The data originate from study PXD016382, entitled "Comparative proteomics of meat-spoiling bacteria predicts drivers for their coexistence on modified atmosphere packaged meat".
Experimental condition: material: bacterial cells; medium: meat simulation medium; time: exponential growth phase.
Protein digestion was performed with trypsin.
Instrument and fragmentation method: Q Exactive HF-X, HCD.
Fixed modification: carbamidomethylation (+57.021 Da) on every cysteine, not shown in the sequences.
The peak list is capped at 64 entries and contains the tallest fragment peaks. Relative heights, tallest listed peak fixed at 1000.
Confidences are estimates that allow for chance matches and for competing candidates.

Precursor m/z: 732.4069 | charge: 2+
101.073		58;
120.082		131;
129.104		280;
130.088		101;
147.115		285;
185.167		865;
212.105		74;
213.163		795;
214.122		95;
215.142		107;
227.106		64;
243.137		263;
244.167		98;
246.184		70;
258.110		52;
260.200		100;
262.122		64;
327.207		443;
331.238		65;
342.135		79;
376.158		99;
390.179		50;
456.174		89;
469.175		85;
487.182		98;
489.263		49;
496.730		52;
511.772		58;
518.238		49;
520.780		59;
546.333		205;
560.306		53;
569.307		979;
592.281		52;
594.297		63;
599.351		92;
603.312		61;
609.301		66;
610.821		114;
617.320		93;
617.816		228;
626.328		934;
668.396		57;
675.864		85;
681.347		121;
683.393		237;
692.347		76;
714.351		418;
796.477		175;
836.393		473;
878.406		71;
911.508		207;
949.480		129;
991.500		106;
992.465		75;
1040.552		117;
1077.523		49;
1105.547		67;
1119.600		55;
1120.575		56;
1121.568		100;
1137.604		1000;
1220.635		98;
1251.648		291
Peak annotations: 147.115 y1 +K, 260.200 y2 +I, 331.238 y3 +A, 546.333 y5 +SQ, 683.393 y6 +H, 796.477 y7 +I, 911.508 y8 +D, 1040.552 y9 +E, 520.780 y9^2+, 1137.604 y10 +P, 569.307 y10^2+, 1251.648 y11 +N, 626.328 y11^2+, 675.864 y12^2+ +V, 213.163 b2 +LV, 327.207 b3 +N, 129.104 y1-18, 130.088 y1-17, 511.772 y9-18^2+, 1119.600 y10-18, 1120.575 y10-17, 560.306 y10-18^2+, 617.320 y11-18^2+, 617.816 y11-17^2+, 594.297 b11-17^2+, 185.167 a2, 212.105 int. NP, 214.122 int. VN, 227.106 int. PE, 342.135 int. PED, 592.281 int. PEDIH, 101.073 immonium Q
Potential peptides:
1) LVNPEDIHSQAIK, probability 0.99
Modifications: none | Molecular formula: C64H106N18O21 | Mass error: +14.5 ppm | Share of listed intensity explained: 70% | Cleavages seen: 11 of 12 | Species: Carnobacterium divergens | Residues whose order the peaks leave open: S9-Q10